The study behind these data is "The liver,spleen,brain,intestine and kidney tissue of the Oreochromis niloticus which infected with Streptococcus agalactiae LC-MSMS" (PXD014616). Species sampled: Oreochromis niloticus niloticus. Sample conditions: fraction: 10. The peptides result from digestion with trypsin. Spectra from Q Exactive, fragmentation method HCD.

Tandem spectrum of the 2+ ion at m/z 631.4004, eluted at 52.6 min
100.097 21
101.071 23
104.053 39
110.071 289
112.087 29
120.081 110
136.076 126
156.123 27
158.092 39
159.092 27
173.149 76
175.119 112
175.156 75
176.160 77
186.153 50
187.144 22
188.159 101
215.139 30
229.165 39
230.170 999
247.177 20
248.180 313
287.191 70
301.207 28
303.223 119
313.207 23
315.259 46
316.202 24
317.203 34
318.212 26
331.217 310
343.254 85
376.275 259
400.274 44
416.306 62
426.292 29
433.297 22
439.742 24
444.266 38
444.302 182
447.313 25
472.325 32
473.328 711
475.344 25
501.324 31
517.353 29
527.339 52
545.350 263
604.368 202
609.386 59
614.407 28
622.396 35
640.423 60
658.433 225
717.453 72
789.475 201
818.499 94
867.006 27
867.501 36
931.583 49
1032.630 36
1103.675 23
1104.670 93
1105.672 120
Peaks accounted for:
immonium M 104.053
internal-IT-CO 187.144
internal-IT 215.139
tag ion 230.170
a1 303.223
b1 331.217
y1 376.275
a2 416.306
b2-H2O 426.292
b2 444.302
y2 473.328
a3 517.353
b3-H2O 527.339
b3 545.350
y3 604.368
precursor-H2O 2+ 622.396
b4-H2O 640.423
b4 658.433
y4 717.453
b5 789.475
y5 818.499
y6 931.583
First choice: [TMT6plex]-TITIMPK[TMT6plex], almost certain
Elemental formula: C52[13C]8H106N10[15N]2O14S | Cleavages seen: 6 of 6 | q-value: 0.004 | Protein: Syndecan binding protein (syntenin) 2 (sdcbp2, I3IZL9) | Neutral mass: 1260.786 Da